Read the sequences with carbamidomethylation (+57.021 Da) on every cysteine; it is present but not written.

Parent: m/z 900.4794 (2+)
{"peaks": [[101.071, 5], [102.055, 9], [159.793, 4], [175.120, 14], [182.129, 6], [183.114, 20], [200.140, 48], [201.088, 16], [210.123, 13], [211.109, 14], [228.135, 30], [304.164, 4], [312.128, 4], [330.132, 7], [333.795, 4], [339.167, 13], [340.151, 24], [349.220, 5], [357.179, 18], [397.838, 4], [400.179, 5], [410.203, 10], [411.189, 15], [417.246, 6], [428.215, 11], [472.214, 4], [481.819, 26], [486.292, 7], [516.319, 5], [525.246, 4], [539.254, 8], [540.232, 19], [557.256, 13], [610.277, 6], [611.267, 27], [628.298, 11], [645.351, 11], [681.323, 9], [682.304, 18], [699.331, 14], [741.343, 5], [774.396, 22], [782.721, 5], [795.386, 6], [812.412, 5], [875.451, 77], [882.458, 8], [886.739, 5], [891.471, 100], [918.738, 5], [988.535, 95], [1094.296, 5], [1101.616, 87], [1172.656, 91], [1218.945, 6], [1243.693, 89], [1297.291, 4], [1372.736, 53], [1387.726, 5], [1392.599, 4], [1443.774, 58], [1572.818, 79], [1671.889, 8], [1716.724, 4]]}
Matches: {"QVEAEAALLTEEVLER": "99%"}
Bonds covered: 14 of 15
Protein match: A-kinase anchor protein 12 (AKAP12, Q02952)
Protein positions: 924-939
Measured neutral mass: 1798.944 Da
Residues whose order the peaks leave open: none
Ion assignments: 891.471 parent-H2O++, 988.535 y8, 1172.656 y10, 1243.693 y11, 1101.616 y9, 1572.818 y14, 875.451 y7, 1443.774 y13, 1372.736 y12, 200.140 a2, 228.135 b2, 611.267 b6-NH3, 340.151 b3-NH3, 774.396 y6, 540.232 b5-NH3, 357.179 b3, 682.304 b7-NH3, 201.088 internal EA, 411.189 b4-NH3, 211.109 b2-NH3, 699.331 b7, 175.120 y1, 557.256 b5, 339.167 b3-H2O, 210.123 b2-H2O, 428.215 b4, 628.298 b6, 410.203 b4-H2O, 102.055 immonium E, 681.323 b7-H2O, 539.254 b5-H2O, 1671.889 y15, 330.132 internal EAE, 795.386 b8-NH3, 417.246 y3, 101.071 a1, 516.319 y4, 812.412 b8, 304.164 y2

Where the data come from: This sample is of Homo sapiens origin. The technique used to fragment the peptides was HCD.